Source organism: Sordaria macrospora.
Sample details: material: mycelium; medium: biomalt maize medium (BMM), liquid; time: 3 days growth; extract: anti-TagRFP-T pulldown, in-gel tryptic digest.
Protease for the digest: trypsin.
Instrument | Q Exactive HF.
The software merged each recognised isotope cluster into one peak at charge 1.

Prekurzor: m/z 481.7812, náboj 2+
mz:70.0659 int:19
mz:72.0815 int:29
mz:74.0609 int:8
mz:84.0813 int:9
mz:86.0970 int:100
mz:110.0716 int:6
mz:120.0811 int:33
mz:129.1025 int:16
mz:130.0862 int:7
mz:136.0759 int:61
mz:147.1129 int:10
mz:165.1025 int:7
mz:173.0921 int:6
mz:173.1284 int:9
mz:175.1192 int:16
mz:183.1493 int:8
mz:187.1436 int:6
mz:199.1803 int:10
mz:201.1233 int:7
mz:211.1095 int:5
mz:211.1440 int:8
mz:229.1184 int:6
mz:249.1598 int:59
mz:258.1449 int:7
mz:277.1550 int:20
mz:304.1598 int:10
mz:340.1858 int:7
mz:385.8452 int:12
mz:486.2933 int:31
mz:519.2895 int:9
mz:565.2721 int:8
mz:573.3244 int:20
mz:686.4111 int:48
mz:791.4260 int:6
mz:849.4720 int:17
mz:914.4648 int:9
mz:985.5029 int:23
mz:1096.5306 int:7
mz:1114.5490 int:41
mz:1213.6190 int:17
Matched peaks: 147.1129 is y1+ +K | 486.2933 is y4+ +PLE | 573.3244 is y5+ +S | 686.4111 is y6+ +L | 849.4720 is y7+ +Y | 277.1550 is b2+ +LY | 129.1025 is y1-H2O+ | 130.0862 is y1-NH3+ | 258.1449 is y2-H2O+ | 249.1598 is a2+ | 173.1284 is internal-LS-CO | 183.1493 is internal-PL-CO | 201.1233 is internal-LS | 211.1440 is internal-PL | 340.1858 is internal-PLE | 70.0659 is immonium P | 84.0813 is immonium K-NH3 | 86.0970 is immonium L/I | 136.0759 is immonium Y
ID: LYLSPLEK (99%)
Modified residues: none
Theoretical neutral mass: 961.5484 Da
Precursor error: -0.6 ppm
Matched intensity: 63%
Bonds covered: 5 of 7
Source protein: S-adenosyl-L-methionine-dependent methyltransferase (SMACR_07874, A0A8S8ZGH1)
Position in protein: 102-109
Taxon: Sordaria macrospora
Order taken from the database: P5-E7